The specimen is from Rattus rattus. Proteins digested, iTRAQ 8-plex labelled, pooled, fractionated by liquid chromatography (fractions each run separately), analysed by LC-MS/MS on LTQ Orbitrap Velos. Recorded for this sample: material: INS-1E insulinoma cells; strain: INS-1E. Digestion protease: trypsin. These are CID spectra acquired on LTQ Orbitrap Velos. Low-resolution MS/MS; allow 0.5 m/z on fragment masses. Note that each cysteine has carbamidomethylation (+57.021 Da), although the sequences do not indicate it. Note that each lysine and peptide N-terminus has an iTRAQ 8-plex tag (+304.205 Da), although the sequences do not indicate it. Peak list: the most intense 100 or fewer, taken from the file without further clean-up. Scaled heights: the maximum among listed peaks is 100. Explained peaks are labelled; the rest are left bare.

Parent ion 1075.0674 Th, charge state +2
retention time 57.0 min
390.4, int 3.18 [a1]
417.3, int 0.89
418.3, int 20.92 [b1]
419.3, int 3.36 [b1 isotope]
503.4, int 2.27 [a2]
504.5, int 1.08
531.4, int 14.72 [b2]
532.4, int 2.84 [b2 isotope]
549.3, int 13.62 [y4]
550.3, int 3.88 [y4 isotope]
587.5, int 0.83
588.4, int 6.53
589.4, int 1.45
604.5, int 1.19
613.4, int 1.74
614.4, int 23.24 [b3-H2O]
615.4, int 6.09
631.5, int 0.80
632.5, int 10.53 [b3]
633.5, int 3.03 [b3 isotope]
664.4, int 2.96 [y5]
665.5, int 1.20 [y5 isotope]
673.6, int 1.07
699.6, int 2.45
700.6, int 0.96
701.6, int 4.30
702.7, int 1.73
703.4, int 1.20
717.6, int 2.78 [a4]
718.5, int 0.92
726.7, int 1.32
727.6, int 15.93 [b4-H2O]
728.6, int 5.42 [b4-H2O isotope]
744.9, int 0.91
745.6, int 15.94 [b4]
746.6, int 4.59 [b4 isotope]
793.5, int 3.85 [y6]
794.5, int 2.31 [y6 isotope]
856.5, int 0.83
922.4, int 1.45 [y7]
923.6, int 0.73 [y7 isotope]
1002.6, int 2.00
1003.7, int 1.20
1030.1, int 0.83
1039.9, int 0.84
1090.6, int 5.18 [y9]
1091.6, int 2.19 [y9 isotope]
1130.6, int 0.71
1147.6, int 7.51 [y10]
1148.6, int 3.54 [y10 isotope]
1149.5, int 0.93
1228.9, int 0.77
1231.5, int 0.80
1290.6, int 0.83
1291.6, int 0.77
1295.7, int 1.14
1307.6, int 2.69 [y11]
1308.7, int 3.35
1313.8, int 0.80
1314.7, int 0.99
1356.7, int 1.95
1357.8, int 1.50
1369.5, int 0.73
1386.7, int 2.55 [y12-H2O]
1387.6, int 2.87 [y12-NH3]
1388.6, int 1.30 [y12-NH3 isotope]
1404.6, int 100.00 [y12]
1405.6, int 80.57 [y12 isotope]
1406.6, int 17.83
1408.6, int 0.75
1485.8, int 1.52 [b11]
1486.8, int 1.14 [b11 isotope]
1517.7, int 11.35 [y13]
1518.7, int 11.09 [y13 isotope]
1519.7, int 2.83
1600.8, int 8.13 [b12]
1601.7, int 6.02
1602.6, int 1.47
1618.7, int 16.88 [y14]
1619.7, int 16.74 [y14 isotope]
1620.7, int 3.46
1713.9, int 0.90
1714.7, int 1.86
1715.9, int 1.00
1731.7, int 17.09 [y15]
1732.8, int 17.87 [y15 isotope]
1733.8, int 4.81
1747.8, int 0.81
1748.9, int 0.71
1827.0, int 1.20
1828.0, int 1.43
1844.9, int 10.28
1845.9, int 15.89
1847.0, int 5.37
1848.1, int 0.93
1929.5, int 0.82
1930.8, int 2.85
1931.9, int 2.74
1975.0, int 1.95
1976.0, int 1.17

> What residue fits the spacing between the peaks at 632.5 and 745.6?
The difference is 113.1, which corresponds to leucine or isoleucine (L/I), residue mass 113.1.

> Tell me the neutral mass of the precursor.
The m/z less the proton mass (1.00728), all multiplied by 2, is 2148.120 Da.

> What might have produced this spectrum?
LLTLPCGPAEEDFVQR
Est. probability: 99%

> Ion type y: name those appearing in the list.
y4, y5, y6, y7, y9, y10, y11, y12, y13, y14 and y15.

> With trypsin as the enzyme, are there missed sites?
Zero.

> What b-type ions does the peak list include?
b1, b2, b3, b4, b11 and b12.

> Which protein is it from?
Small ribosomal subunit protein uS9m (Mrps9, A6INQ7, Rattus norvegicus), residues 222 to 237.